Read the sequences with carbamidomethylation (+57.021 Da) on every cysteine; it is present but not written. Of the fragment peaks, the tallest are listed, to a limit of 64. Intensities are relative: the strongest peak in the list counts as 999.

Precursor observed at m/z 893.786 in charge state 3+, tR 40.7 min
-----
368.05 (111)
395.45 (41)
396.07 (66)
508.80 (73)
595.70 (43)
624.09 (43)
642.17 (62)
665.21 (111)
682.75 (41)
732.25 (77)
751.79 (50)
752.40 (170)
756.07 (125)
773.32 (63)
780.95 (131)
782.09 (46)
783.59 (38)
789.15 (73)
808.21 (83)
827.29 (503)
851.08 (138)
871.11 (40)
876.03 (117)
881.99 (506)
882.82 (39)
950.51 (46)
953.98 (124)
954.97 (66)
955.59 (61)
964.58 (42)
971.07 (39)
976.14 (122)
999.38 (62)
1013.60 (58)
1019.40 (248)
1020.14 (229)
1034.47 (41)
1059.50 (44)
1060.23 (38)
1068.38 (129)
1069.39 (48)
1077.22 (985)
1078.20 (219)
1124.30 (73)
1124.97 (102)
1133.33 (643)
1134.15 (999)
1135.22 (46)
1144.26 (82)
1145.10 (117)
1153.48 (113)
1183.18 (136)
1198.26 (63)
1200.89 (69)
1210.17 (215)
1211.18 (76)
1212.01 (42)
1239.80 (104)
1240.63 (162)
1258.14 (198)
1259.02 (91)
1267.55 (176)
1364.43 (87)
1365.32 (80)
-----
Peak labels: b_5-H2O 396.07 | y_11(2+) 595.70 | b_7-H2O 624.09 | b_7 642.17 | y_6 665.21 | y_13(2+) 682.75 | y_14(2+) 732.25 | y_7 752.40 | y_23(3+) 808.21 | y_24(3+) 827.29 | y_18(2+) 953.98 | b_19(2+) 964.58 | y_9 976.14 | y_19(2+) 1019.40 | b_21-H2O(2+) 1034.47 | y_10-NH3 1060.23 | y_10 or y_20(2+) 1077.22 | y_21(2+) 1133.33 | b_23(2+) 1153.48 | y_22(2+) 1183.18 | b_24(2+) 1210.17 | y_24(2+) 1240.63 | b_25-H2O(2+) 1258.14 | y_13 1364.43 | y_13 M+1 1365.32
Proposed peptides:
1) EAGGVLDMDTKVVSSITSHSAGYLNK [very high, 99%]
Mods: none
Elemental formula: C114H187N31O41S
Backbone bonds with an ion: 14 of 25
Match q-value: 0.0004
From protein: Formate acetyltransferase (C8U37_10827, A0A2T5IKY9)
Position in protein: 59-84
Taxon: Trichococcus patagoniensis
Precursor neutral mass: 2678.336 Da
Order taken from the database: E1-A2, L6-D7, D9-V12, I16-T17, S18-H19, A21-Y23, N25-K26

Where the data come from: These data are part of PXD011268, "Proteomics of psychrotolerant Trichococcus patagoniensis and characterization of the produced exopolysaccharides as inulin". This one is from Trichococcus patagoniensis. Sample conditions: strain: DSM 18806T; material: cells; treatment: growth at 0 °C; extract: French press lysate, in-gel tryptic digest; fraction: gel slice b. Protein cleavage by trypsin. Instrument: LTQ Orbitrap, CID. Fragment masses are of low resolution, good to about 0.5 m/z.